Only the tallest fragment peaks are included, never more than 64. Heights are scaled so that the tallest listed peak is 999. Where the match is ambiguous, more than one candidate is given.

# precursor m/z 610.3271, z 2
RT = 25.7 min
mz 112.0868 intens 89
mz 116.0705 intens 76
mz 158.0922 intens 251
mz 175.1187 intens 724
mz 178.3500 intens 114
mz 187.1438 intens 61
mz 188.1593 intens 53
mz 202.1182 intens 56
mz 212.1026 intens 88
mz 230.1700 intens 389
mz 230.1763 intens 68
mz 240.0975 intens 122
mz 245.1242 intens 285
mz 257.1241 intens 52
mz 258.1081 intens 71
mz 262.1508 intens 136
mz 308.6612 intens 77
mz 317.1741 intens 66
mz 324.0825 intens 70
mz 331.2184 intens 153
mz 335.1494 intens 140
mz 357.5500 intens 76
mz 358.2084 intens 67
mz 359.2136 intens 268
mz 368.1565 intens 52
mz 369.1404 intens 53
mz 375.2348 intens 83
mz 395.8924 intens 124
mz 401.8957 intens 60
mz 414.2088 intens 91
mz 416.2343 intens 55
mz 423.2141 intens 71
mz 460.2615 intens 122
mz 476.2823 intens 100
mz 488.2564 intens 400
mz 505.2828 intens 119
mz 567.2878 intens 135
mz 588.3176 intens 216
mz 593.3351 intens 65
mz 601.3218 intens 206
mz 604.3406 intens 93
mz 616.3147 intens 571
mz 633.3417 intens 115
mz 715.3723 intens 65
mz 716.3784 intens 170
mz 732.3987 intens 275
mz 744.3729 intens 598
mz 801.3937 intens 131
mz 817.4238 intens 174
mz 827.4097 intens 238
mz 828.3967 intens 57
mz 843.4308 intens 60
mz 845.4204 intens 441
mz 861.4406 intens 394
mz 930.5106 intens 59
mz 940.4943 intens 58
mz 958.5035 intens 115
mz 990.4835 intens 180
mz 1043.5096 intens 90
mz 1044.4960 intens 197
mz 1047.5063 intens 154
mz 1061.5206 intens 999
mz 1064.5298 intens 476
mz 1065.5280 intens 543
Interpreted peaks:
- y1, 175.12
- b4, 744.37
- b3, 616.31
- b5, 845.42
- b2, 488.26
- y7, 861.44
- tag ion, 230.17
- y2-NH3, 245.12
- y6, 732.40
- b1, 359.21
- y1-NH3, 158.09
- b5-H2O, 827.41
- a3, 588.32
- parent-H2O 2+, 601.32
- a5, 817.42
- a4, 716.38
- a1, 331.22
- y2, 262.15
- internal-EQ-H2O, 240.10
- a2, 460.26
- b6, 958.50
- y4, 476.28
- y5, 604.34
- Imm-R-NH3, 112.09
- y3, 375.23
- internal-EQ, 258.11
- y3-NH3, 358.21
- y6-NH3, 715.37
- y7-H2O, 843.43
- a6, 930.51
- b6-H2O, 940.49
- b5-NH3, 828.40
- internal-QQ, 257.12
Peptide: (+229.16)-EEQQTLSR (confidence 99%)
Mods: a TMT 6/10/11-plex tag on the N-terminus | Formula: C47[13C]4H87N14[15N]O19 | Precursor error: -0.9 ppm | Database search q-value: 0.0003 | Organism: Homo sapiens | Neutral mass: 1218.640 Da

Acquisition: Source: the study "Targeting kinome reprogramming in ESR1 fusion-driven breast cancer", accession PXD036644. The study's record names Homo sapiens and Mus musculus. Sample conditions: material: patient-derived xenograft tumor; clinical group: ER-positive breast cancer; fraction: 04. The protein sample was treated with trypsin for digestion. The mass spectrometer used was LTQ Orbitrap, with HCD as the fragmentation method.